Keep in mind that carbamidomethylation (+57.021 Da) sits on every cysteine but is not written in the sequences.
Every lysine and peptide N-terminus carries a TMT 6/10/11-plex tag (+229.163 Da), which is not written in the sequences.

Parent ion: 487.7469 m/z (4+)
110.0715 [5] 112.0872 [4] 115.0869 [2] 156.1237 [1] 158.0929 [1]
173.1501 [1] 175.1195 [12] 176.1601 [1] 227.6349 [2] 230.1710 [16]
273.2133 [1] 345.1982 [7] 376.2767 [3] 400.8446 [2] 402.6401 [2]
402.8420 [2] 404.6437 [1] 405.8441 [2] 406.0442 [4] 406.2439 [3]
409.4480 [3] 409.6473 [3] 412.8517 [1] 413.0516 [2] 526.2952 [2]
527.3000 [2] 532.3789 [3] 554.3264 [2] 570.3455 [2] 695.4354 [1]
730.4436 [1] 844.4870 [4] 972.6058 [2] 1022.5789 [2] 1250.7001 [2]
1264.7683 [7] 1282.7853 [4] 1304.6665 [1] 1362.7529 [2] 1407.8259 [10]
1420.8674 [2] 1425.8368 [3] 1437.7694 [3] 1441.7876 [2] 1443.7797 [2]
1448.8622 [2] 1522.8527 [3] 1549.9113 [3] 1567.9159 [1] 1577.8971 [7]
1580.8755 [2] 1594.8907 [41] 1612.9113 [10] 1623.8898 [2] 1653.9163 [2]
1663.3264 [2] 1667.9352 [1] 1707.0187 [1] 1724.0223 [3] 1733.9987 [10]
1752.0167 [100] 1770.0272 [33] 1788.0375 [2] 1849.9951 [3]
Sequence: DHKS(ph)NS(ph)KER 90%
Mods: phosphorylation on S4 and phosphorylation on S6; Chemical formula: C67[13C]12H135N20[15N]3O29P2; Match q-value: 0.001; From protein: Peptidyl-prolyl cis-trans isomerase G (PPIG, Q13427); Location: 428-436; Measured neutral mass: 1946.958 Da; Order not shown by the fragments: H2-E8
Explained peaks: 175.1195 [y1], 345.1982 [b1], 158.0929 [y1-NH3], 730.4436 [y4-H3PO4], 844.4870 [y5-H3PO4], 1022.5789 [b5-H3PO4], 110.0715 [imm H], 112.0872 [imm R-NH3], 230.1710 [tag ion]

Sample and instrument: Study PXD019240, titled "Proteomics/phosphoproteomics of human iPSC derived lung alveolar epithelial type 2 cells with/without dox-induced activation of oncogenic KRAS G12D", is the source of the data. The analysed material came from Homo sapiens. Experimental condition: strain: iPSC line with NKX2-1 GFP and SFTPC tdTomato reporters; material: iPSC-derived alveolar epithelial type 2 cells; genotype: doxycycline-inducible KRAS G12D in AAVS1; extract: phosphopeptide enrichment; tmt mix: doxycycline vs vehicle. For digestion, trypsin was used. Spectrometer: Q Exactive HF-X. Fragments with a clear isotope pattern were recalculated as singly charged ions.